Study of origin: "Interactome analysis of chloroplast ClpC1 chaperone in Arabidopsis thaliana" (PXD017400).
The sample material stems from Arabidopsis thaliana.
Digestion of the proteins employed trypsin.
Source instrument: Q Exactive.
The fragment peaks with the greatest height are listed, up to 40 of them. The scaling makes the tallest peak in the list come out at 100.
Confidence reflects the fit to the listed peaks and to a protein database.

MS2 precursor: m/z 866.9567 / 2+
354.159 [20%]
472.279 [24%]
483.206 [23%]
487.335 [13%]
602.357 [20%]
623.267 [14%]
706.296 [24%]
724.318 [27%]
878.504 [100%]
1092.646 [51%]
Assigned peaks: {"y4": 487.335, "y5": 602.357, "y7": 878.504, "y9": 1092.646, "b3": 354.159, "b4": 483.206, "b6-H2O": 623.267, "b7-H2O": 724.318}
ID: (pyro)-QELEGTTIYLDVLQK
How sure: 90%
Mods: cyclisation to pyroglutamate on the N-terminus; Molecular formula: C78H125N17O27; Monoisotopic mass: 1731.8931 Da; Residues whose order the peaks leave open: Q1-L3, G5-T6, T7-I8, Y9-L10, V12-K15